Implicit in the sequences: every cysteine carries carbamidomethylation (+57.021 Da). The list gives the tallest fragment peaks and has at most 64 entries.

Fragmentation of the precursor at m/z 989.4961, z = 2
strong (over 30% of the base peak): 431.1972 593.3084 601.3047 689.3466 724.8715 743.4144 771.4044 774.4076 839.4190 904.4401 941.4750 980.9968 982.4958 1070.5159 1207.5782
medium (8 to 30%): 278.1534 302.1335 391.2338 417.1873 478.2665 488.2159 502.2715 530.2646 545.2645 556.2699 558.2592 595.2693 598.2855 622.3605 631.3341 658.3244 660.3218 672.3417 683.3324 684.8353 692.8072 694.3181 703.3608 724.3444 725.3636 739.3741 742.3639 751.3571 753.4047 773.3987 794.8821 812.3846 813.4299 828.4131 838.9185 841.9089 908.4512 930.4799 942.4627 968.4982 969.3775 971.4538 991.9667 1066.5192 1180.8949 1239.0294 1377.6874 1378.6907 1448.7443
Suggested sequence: LGMEVAGIHETTFNSIMK
Confidence: 99%
Mods: none | Bond coverage: 13 of 17 | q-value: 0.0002 | Neutral mass: 1976.978 Da | Peptide ends: one end was not made by the enzyme
Marked peaks:
- y2, 278.1534
- y3, 391.2338
- y4, 478.2665
- y6, 739.3741
- y8, 941.4750
- y9, 1070.5159
- y10, 1207.5782
- y12, 1377.6874
- y12++, 689.3466
- y13, 1448.7443
- y13++, 724.8715
- y14++, 774.4076
- y15++, 838.9185
- y16++, 904.4401
- b4, 431.1972
- b5, 530.2646
- b6, 601.3047
- b7, 658.3244
- b8, 771.4044
- b9, 908.4512
- b8-H2O, 753.4047
- b13-H2O++, 684.8353
- b16-H2O++, 841.9089
- a5, 502.2715
- a8, 743.4144
- prec-NH3++, 980.9968
- y15++ isotope, 839.4190
- y12 isotope, 1378.6907

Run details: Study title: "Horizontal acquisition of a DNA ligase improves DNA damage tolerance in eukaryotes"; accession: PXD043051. The sample was obtained from Adineta vaga. Experimental condition: material: whole animal soluble protein extract. Protease: trypsin. Instrument of acquisition: timsTOF Pro.